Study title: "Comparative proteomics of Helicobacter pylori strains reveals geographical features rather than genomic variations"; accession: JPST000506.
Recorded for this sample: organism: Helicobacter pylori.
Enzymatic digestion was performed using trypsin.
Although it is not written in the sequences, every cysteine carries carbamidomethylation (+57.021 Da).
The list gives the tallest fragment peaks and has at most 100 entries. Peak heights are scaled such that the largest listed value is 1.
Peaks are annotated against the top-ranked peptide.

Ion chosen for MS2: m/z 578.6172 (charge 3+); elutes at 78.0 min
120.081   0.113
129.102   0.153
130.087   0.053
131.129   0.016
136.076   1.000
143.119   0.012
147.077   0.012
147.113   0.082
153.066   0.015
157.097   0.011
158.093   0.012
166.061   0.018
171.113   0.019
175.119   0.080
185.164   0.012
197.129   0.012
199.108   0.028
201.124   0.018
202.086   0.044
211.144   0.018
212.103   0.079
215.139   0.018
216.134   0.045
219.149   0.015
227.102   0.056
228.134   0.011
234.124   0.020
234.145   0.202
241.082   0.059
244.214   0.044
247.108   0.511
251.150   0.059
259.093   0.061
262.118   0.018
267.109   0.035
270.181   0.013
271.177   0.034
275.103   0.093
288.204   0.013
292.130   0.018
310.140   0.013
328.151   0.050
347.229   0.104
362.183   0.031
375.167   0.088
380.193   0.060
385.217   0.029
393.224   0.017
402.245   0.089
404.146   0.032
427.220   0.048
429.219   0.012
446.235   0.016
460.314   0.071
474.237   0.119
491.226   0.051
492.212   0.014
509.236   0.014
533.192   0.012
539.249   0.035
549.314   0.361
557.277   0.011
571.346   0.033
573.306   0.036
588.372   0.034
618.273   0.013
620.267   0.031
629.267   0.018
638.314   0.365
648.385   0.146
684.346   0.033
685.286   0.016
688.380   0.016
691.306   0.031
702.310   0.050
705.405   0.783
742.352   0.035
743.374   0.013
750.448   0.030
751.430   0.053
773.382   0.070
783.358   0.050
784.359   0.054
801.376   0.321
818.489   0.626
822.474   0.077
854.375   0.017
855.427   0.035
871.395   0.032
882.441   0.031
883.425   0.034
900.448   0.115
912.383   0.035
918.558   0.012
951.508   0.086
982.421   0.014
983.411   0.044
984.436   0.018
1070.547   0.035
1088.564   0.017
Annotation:
* 147.113 = y1
* 234.145 = y2
* 347.229 = y3
* 460.314 = y4
* 588.372 = y5
* 751.430 = y6
* 822.474 = y7
* 951.508 = y8
* 1088.564 = y9
* 275.103 = b2
* 404.146 = b3
* 533.192 = b4
* 912.383 = b7
* 983.411 = b8
* 492.212 = b8²⁺
* 129.102 = y1-H2O
* 130.087 = y1-NH3
* 216.134 = y2-H2O
* 571.346 = y5-NH3
* 247.108 = a2
* 362.183 = internal EIH-H2O
* 380.193 = internal EIH
* 509.236 = internal EEIH
* 136.076 = imm(Y)
Ranking:
- [Gln->pyro-Glu]-QYEEIHEAYQILSK (confident, 99%)
Bond coverage: 12 of 13 | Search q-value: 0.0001 | Stretches of unproven order: Q1-Y2